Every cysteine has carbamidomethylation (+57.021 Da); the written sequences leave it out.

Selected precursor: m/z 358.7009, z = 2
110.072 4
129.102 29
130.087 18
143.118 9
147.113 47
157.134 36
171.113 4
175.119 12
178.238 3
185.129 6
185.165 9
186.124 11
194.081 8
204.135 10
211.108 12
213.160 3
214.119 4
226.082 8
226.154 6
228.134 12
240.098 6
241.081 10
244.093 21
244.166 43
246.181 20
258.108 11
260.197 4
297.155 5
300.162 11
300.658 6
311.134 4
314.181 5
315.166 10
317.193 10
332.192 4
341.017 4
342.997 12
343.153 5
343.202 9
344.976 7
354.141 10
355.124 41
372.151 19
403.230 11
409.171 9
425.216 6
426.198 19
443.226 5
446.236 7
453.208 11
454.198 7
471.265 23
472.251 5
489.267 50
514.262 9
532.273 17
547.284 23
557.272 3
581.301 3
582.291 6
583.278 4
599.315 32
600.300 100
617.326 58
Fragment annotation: 147.11 -> y(1), 204.14 -> y(2), 332.19 -> y(3), 403.23 -> y(4), 532.27 -> y(5), 185.13 -> b(2), 129.10 -> y(1)-H2O, 130.09 -> y(1)-NH3, 186.12 -> y(2)-H2O, 315.17 -> y(3)-NH3, 514.26 -> y(5)-H2O, 314.18 -> y(6)-H2O^2, 157.13 -> a(2)
Match: ALEAQGK
Conf.: 98%
Modifications: none | Molecular formula: C30H53N9O11 | Theoretical neutral mass: 715.3865 Da | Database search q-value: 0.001 | Order taken from the database: A1-L2

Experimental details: Sample source (organism): Moorella thermoacetica ATCC 39073. The sample: strain: ATCC 39073. Proteolysis was carried out with trypsin. Mass spectrometer: Orbitrap Fusion Lumos. Fragmentation method: HCD.